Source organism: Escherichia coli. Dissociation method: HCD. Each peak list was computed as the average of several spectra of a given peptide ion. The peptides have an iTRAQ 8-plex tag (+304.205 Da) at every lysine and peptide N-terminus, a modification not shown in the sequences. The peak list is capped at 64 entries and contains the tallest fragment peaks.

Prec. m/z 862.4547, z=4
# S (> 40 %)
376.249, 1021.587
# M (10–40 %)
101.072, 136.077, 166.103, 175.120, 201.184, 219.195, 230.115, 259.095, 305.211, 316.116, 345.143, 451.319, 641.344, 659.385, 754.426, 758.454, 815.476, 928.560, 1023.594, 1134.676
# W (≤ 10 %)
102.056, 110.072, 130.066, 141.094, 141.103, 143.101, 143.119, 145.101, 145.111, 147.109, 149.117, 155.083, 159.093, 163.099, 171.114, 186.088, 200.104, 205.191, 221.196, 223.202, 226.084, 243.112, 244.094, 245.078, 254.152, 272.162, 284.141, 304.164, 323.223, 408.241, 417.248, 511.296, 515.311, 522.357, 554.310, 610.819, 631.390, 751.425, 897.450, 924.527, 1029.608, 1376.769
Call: APWVGITQDEAVAQNADNQLPGIISHIER
Estimated confidence: 0.99
Formula: C144[13C]7H240N43[15N]O48
Protein match: DNA-binding transcriptional dual regulator ModE (modE, P0A9G8)
Location: 184-212
Residues whose order the peaks leave open: P2-W3, Q8-D17, N18-Q19, G22-I23
Labelled peaks: 101.07 (Imm-Q); 102.06 (Imm-E); 110.07 (Imm-H); 143.12 (GI-CO internal); 155.08 (PG internal); 159.09 (Imm-W); 171.11 (GI internal); 175.12 (y1); 186.09 (NA internal); 200.10 (AQ internal); 230.12 (TQ internal); 243.11 (QN internal); 244.09 (QD internal); 245.08 (DE internal); 254.15 (GIT-H2O internal); 272.16 (GIT internal); 284.14 (PW internal); 304.16 (y2); 305.21 (tag ion); 316.12 (DEA internal); 345.14 (TQD internal); 376.25 (b1); 417.25 (y3); 511.30 (y9^2); 554.31 (y4); 631.39 (a3); 641.34 (y5); 659.39 (b3); 754.43 (y6); 758.45 (b4); 815.48 (b5); 924.53 (y8); 928.56 (b6); 1021.59 (y9); 1029.61 (b7); 1134.68 (y10); 1376.77 (y12)